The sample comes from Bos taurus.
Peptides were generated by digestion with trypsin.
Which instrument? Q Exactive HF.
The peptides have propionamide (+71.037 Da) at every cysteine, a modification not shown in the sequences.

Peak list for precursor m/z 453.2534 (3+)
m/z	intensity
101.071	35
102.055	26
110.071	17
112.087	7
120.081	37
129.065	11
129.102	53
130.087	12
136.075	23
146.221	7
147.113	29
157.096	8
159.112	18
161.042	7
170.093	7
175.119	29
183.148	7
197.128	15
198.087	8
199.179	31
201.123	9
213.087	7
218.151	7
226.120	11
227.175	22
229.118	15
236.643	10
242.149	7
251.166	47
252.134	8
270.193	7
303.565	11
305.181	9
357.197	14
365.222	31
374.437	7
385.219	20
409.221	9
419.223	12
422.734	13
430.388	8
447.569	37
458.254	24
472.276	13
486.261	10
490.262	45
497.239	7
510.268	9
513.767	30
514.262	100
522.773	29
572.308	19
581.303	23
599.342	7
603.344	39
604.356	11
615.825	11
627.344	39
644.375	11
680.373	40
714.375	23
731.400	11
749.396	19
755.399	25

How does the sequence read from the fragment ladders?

The precursor m/z of 453.2534 at charge 3+ translates to a neutral mass of 1356.738 Da.

y series, read from the C-terminus, beginning at water plus a proton (19.018):
y1 147.113: +128.095 = K
y2 218.151: +71.038 = A
y3 305.181: +87.030 = S
y4 419.223: +114.042 = N
y5 490.262: +71.039 = A
y6 603.344: +113.082 = L/I
y7 731.400: +128.056 = Q
From the final y ion to the whole peptide (MH+): 626.35 = an open gap

b ions in order from the N-terminus, measured from a proton (1.007):
b2 270.193: +269.186 = a gap, perhaps L/I + R
b3 385.219: +115.026 = D
b4 514.262: +129.043 = E
b5 627.344: +113.082 = L/I
b6 755.399: +128.055 = Q

Sequence with mass gaps: {269.186}DELQLANSAK. Read L as L or I.

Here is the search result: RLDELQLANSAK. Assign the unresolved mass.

269.186: RL, 269.185 by calculation
Peptide mass: 1356.736 Da (calculated).

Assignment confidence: secure, 99%
Peaks accounted for:
147.113 → y1
218.151 → y2
305.181 → y3
419.223 → y4
490.262 → y5
603.344 → y6
731.400 → y7
270.193 → b2
385.219 → b3
514.262 → b4
627.344 → b5
755.399 → b6
129.102 → y1-H2O
130.087 → y1-NH3
201.123 → y2-NH3
714.375 → y7-NH3
357.197 → y7-H2O^2
497.239 → b4-NH3
101.071 → Imm-Q
102.055 → Imm-E
112.087 → Imm-R-NH3